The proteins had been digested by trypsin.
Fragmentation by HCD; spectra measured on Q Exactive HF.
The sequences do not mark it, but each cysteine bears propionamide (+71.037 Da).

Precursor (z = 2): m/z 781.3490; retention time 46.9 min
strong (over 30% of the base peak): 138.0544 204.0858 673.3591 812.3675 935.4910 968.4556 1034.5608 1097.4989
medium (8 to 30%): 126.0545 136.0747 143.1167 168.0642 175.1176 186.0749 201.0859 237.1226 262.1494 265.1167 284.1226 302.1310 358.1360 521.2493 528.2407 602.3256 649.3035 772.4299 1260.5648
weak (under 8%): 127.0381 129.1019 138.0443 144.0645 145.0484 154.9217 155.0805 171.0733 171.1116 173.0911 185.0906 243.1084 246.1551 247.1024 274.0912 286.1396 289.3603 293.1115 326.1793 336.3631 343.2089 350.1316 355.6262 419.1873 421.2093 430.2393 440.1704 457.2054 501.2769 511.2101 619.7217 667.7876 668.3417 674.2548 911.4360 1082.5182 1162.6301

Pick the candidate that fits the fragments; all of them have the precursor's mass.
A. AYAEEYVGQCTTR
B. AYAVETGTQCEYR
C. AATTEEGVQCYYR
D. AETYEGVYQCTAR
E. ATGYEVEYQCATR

Option D. Tally of matched b and y ions: 1 for A, 1 for B, 1 for C, 11 for D and 5 for E.

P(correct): 99%
Interpreted peaks:
y8: 968.4556
y6: 812.3675
y9: 1097.4989
b2: 201.0859
int TY-CO: 237.1226
y5: 649.3035
b3: 302.1310
b3-H2O: 284.1226
y4: 521.2493
y10: 1260.5648
Y immonium: 136.0747
y1: 175.1176
int TY: 265.1167
a2: 173.0911
y7: 911.4360
int YEG: 350.1316
y2: 246.1551
int YE: 293.1115
Another precursor seems to contribute: AVDNQVYVATASPAR [z=2] - b2 171.1116, b3 286.1396, y3 343.2089, y4 430.2393, y5 501.2769, b5 528.2407, y6 602.3256, y7 673.3591, y8 772.4299, y9 935.4910, y10 1034.5608